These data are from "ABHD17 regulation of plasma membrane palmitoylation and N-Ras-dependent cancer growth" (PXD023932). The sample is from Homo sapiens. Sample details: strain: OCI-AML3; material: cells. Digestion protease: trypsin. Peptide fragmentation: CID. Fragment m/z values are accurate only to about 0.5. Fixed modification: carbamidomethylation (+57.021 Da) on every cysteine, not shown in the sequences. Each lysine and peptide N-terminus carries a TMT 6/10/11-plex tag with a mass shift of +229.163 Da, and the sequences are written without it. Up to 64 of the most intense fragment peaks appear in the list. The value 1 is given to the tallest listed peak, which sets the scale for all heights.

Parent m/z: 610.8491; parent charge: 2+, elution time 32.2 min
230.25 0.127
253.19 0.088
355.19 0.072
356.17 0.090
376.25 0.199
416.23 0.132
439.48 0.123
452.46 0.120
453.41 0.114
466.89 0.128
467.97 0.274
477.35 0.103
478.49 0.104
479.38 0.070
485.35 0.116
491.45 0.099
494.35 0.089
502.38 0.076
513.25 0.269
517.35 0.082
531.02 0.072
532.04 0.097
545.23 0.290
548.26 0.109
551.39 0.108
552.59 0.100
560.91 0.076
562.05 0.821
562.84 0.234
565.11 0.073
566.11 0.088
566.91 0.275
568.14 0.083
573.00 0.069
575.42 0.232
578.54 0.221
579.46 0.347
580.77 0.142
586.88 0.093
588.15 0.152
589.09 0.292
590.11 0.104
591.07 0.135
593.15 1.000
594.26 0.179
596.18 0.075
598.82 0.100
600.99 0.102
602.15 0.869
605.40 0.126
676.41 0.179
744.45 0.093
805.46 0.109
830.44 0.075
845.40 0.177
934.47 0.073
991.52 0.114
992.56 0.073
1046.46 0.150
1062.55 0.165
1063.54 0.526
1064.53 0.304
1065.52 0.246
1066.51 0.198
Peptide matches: {"GEEAGATK": "99%"}
Modifications: only the fixed ones
Elemental formula: C46[13C]8H91N11[15N]2O18
Theoretical neutral mass: 1219.6814 Da
Explained intensity: 24%
Bond coverage: 7 of 7
Residues whose order the peaks leave open: none
What each peak is:
y1	376.25
b2	416.23
y7 2+	467.97
y2	477.35
a3	517.35
b3	545.23
y3	548.26
precursor-H2O 2+	602.15
y4	605.40
y5	676.41
b6	744.45
y6	805.46
b7	845.40
y7	934.47